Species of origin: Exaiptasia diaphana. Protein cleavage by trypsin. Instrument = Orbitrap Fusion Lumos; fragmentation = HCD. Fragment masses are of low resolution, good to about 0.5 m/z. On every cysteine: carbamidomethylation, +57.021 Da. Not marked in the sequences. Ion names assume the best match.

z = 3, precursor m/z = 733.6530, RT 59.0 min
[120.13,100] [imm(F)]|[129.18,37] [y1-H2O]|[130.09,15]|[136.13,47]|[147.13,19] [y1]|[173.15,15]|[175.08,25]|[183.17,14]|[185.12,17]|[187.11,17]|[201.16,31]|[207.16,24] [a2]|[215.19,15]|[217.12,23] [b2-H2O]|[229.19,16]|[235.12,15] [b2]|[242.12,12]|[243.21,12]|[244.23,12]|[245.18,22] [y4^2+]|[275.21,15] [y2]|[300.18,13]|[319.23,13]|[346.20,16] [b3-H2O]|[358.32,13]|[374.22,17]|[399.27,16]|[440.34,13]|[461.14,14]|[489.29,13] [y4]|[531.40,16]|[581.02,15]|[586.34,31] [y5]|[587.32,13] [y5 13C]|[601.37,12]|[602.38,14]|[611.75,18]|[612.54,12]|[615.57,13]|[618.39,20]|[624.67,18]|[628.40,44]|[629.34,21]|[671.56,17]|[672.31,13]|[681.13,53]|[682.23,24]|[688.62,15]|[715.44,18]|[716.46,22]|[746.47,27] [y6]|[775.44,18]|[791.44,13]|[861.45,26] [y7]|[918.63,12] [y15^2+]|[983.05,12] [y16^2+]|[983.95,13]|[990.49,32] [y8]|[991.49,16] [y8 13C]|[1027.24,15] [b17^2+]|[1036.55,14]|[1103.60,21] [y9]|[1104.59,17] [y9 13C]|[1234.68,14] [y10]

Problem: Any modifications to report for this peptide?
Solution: No reportable modification.

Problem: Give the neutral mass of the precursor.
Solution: Neutral mass = 3 × (m/z − 1.00728) = 2197.937 Da.

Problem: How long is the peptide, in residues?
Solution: Its length is 18 residues.

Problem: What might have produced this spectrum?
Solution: {"FSEDEIDEMLEDCPVDKK": "99%"}

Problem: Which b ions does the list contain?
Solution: b2 and b17.